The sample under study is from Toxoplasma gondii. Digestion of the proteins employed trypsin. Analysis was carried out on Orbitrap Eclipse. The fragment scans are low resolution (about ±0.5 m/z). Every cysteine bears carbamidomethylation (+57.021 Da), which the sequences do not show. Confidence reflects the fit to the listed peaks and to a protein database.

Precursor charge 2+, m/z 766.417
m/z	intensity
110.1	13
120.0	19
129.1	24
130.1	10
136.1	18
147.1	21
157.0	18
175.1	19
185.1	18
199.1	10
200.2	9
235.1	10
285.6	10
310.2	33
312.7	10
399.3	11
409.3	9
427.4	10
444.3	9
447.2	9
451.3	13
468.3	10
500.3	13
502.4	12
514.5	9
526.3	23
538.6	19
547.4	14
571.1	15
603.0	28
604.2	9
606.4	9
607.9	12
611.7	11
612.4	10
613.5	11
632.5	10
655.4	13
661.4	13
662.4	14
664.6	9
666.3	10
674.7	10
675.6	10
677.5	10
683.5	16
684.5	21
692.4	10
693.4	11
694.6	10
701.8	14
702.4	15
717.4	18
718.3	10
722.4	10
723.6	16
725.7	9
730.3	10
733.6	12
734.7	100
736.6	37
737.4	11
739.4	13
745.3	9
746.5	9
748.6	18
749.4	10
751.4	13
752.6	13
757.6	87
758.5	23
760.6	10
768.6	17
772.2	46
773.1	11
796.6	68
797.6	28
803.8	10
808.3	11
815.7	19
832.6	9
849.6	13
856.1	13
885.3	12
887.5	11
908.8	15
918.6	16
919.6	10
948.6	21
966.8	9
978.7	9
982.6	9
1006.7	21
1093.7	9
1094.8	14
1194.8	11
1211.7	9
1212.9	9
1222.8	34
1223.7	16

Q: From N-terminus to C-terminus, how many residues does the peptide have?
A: Peptide length = 12 residues.

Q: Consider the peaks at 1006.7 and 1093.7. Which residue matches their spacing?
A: Here the gap is 87.0, a match for serine (S) with its residue mass of 87.0.

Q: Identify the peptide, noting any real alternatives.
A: ERFHILPLSEYK
Certainty: secure

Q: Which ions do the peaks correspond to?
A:
- precursor-H2O++, 757.6
- b6, 796.6
- y6, 736.6
- b10, 1222.8
- y2, 310.2
- b6 isotope, 797.6
- y4, 526.3
- y1, 147.1
- b8, 1006.7
- immonium F, 120.0
- immonium Y, 136.1
- b5, 683.5
- b10 isotope, 1223.7
- immonium H, 110.1
- a5, 655.4
- y7, 849.6
- y6 isotope, 737.4
- b5-NH3, 666.3
- b9, 1093.7

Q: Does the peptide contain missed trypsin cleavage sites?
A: Count: 1. Location: after R2.

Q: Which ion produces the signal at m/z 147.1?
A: The identity of the m/z 147.1 peak is y1: the last residue (K), charge 1+.

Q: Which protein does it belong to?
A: Myosin-A (O00934), residues 305 to 316.